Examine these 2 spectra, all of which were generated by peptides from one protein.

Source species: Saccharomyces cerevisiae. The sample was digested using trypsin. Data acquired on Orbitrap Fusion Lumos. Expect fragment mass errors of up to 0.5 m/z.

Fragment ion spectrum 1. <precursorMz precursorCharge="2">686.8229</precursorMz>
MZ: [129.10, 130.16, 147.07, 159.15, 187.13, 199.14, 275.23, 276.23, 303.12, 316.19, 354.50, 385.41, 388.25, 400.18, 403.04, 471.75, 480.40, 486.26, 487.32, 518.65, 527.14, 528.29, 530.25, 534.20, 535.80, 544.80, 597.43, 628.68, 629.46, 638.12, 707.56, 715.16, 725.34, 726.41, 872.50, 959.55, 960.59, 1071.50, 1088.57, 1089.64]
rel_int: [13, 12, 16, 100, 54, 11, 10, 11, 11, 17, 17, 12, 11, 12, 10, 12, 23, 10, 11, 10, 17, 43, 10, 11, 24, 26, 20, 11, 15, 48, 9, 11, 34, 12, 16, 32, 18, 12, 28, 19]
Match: SVESFQS[Phospho]PQRK, very high
Fragment ions: y1-H2O 129.10, y1 147.07, a2 159.15, b2 187.13, y2 303.12, b3 316.19, b4 403.04, y8-H3PO4++ 480.40, y4 528.29, y9-H3PO4++ 544.80, y5-H3PO4 597.43, prec-H3PO4++ 638.12, y6-H3PO4 725.34, y6-H3PO4 iso1 726.41, y7-H3PO4 872.50, y8-H3PO4 959.55, y8-H3PO4 iso1 960.59, y9-H3PO4 1088.57, y9-H3PO4 iso1 1089.64

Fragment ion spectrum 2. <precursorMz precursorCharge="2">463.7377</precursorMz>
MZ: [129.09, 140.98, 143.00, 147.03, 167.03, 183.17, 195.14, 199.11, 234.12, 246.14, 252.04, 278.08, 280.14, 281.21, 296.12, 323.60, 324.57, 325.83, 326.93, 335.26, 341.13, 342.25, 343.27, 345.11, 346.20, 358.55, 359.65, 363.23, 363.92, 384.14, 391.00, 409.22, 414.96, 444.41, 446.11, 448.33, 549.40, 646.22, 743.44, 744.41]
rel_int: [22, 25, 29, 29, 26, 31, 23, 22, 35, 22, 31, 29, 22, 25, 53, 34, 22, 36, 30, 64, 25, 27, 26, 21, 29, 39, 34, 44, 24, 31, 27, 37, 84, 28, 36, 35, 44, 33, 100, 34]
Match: LS[Phospho]PTITSK, very high
Fragment ions: y1-H2O 129.09, y1 147.03, b2-H3PO4 183.17, y2 234.12, b3-H3PO4 280.14, b2 281.21, y3 335.26, prec-H3PO4++ 414.96, y4 448.33, y5 549.40, y6 646.22

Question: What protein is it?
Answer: Actin-regulating kinase PRK1 (PRK1, P40494).

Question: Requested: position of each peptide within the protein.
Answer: SVESFQSPQRK (428-438), LSPTITSK (483-490).

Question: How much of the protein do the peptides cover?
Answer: They account for 19 of the protein's 810 residues (2%).